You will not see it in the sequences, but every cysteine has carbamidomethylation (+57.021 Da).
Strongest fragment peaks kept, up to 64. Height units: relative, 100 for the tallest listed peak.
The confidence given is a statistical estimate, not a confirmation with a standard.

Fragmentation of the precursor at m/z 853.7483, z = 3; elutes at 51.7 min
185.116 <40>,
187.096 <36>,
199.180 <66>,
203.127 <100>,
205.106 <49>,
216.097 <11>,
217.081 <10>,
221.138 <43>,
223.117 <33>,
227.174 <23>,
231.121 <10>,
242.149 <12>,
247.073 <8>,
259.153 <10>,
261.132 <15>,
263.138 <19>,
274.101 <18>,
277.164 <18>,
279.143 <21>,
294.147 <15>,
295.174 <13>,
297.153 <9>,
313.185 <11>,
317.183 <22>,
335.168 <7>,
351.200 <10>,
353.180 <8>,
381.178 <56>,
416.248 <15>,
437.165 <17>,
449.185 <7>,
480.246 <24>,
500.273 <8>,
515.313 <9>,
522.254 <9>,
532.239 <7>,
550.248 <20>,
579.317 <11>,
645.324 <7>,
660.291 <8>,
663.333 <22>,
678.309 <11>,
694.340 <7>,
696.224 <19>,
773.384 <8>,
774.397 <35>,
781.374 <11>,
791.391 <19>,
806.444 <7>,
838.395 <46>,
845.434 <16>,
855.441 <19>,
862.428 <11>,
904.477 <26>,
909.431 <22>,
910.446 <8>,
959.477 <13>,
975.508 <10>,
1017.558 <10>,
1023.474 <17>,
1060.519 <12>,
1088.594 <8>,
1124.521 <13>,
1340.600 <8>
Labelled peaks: 294.147 -> y2, 381.178 -> y3, 480.246 -> y4, 579.317 -> y5, 694.340 -> y6, 781.374 -> y7, 838.395 -> y8, 909.431 -> y9, 1023.474 -> y10, 1124.521 -> y11, 1340.600 -> y13, 227.174 -> b2, 500.273 -> b5, 663.333 -> b6, 904.477 -> b9, 1017.558 -> b10, 1088.594 -> b11, 317.183 -> y3-CH4SO, 416.248 -> y4-CH4SO, 515.313 -> y5-CH4SO, 774.397 -> y8-CH4SO, 845.434 -> y9-CH4SO, 959.477 -> y10-CH4SO, 1060.519 -> y11-CH4SO, 645.324 -> b6-H2O, 199.180 -> a2, 216.097 -> int(AGS), 242.149 -> int(IGA), 274.101 -> int(SGE), 313.185 -> int(GALA), 437.165 -> int(SGEY)
Possible sequences:
- LISGEYIGALAMSETNAGSDVVSM[Oxidation]K - 0.99
Chemical formula: C108H179N27O40S2; Precursor mass error: -0.5 ppm; Cleavages seen: 17 of 24; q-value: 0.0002; Measured neutral mass: 2558.223 Da; Residues the ladder does not order: S3-E5, I7-A9, S13-E14, M24-K25

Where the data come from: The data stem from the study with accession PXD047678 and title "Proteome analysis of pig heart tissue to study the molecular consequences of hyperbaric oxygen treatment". The sample was taken from Sus scrofa domesticus. The study asks whether oxygen availability controls OXPHOS enzyme assembly and activity in subsarcolemmal and interfibrillar cardiac mitochondria. Piglets were ventilated under normobaric (control) or hyperbaric hyperoxic (HBO) conditions for 240 min. This dataset is a full tissue proteome of heart tissue, split into a Triton-insoluble myofilament pellet and a soluble supernatant, used to check for general tissue remodeling. Recorded for this sample: material: heart tissue (left ventricle); treatment: control (normobaric ventilation); extract: Triton X-100 insoluble pellet (myofilaments). enzyme=trypsin. Spectra were acquired by HCD fragmentation; the instrument was Q Exactive.